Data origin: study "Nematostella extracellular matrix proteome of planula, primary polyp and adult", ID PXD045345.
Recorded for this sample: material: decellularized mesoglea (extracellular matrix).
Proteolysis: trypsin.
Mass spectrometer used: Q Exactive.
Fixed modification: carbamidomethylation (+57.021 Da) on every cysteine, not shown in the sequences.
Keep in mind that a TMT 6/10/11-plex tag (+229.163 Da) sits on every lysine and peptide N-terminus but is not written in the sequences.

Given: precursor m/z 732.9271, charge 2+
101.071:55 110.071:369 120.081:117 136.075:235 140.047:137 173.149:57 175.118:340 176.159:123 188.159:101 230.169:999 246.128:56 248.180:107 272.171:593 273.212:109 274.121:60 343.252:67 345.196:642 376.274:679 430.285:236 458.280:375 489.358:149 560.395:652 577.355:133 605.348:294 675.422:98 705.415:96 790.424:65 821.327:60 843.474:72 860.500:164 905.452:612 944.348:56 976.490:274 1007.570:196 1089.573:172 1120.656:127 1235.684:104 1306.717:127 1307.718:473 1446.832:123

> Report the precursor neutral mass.
With 1.00728 as the proton mass, (m/z − 1.00728) × 2 = 1463.840 Da.

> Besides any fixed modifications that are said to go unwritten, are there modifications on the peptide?
Modifications to report: none.

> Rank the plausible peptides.
1) DLFQGDAIK (0.99)

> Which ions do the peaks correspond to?
376.274: y1; 489.358: y2; 560.395: y3; 675.422: y4; 860.500: y6; 1007.570: y7; 1120.656: y8; 345.196: b1; 458.280: b2; 605.348: b3; 790.424: b5; 905.452: b6; 976.490: b7; 1089.573: b8; 843.474: y6-NH3; 430.285: a2; 577.355: a3; 101.071: immonium Q; 120.081: immonium F; 230.169: intact tag

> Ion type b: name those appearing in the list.
b1, b2, b3, b5, b6, b7 and b8.

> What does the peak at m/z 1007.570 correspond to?
The ion y7 gives the peak at m/z 1007.570; it corresponds to the last 7 residues (FQGDAIK), charge 1+.